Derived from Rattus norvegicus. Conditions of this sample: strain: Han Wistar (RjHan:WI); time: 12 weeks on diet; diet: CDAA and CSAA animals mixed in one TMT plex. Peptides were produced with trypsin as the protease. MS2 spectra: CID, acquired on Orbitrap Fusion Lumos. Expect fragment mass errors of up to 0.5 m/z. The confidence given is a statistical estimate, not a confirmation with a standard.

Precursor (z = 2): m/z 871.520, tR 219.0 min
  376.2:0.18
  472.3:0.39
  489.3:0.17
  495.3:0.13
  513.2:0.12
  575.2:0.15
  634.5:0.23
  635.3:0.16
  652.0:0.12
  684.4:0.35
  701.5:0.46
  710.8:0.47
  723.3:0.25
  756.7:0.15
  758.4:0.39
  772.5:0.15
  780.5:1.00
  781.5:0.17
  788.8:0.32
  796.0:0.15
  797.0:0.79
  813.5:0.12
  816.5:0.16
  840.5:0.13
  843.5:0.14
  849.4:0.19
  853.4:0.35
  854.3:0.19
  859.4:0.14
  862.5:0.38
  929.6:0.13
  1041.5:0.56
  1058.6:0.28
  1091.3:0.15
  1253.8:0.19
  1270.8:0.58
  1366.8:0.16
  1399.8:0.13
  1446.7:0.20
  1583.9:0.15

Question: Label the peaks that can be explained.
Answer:
376.2 y1
489.3 y2
701.5 y4
816.5 y5
929.6 y6
1058.6 y7
1270.8 y9
1399.8 y10
472.3 b2
684.4 b4
813.5 b5
1041.5 b7
1366.8 b10
1253.8 b9 or y9-NH3
862.5 precursor-H2O++

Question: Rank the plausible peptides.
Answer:
- (tmt)-LEPDELDLVLK(tmt) (firm)